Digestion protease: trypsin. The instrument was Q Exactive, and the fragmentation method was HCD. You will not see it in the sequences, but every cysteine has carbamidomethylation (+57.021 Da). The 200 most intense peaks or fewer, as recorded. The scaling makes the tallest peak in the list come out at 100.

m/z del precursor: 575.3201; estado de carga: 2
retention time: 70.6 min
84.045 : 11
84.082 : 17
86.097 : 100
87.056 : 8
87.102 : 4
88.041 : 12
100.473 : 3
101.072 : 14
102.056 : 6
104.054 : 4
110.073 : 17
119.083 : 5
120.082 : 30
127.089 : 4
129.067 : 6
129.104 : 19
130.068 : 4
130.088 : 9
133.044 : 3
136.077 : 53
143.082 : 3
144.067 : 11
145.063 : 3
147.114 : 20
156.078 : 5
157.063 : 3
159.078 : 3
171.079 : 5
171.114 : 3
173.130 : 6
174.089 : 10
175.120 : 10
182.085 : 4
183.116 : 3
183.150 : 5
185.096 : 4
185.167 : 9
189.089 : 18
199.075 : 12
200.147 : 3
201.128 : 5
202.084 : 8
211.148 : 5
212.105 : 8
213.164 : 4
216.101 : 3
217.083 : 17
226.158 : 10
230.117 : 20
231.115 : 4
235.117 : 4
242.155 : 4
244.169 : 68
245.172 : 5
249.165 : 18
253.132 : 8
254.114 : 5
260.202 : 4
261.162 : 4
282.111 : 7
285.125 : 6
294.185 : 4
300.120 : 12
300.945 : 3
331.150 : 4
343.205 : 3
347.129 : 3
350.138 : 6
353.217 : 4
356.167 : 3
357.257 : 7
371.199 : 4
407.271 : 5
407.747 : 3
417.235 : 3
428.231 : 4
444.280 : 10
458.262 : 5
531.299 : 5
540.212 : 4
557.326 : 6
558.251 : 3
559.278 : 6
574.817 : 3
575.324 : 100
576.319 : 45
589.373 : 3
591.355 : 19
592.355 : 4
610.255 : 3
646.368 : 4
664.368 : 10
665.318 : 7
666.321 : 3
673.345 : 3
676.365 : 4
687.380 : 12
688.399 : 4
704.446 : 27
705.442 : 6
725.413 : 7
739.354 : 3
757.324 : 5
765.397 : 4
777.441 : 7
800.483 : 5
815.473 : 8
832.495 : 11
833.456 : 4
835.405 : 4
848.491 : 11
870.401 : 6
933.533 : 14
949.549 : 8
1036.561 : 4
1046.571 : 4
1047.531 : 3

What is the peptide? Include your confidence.
DTTQLFSLPK [0.99]

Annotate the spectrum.
84.05 = immonium Q-NH3 | 84.08 = immonium K-NH3 | 86.10 = immonium L/I | 87.10 = immonium L/I iso1 | 88.04 = a1 | 101.07 = immonium Q | 120.08 = immonium F | 129.10 = y1-H2O | 130.09 = y1-NH3 | 147.11 = y1 | 183.15 = int(LP-CO) | 189.09 = a2 | 199.08 = b2-H2O | 211.15 = int(LP) | 212.11 = int(TQ-H2O) | 217.08 = b2 | 226.16 = y2-H2O | 230.12 = int(TQ) | 244.17 = y2 | 245.17 = y2 iso1 | 261.16 = int(LF) | 300.12 = b3-H2O | 357.26 = y3 | 407.75 = y7-H2O++ | 444.28 = y4 | 458.26 = y8-H2O++ | 559.28 = b5 | 591.36 = y5 | 592.36 = y5 iso1 | 704.45 = y6 | 815.47 = y7-NH3 | 832.50 = y7 | 933.53 = y8

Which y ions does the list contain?
y1, y2, y3, y4, y5, y6, y7 and y8.

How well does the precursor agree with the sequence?
Using the theoretical m/z of 575.3111, one obtains an error of +15.6 ppm.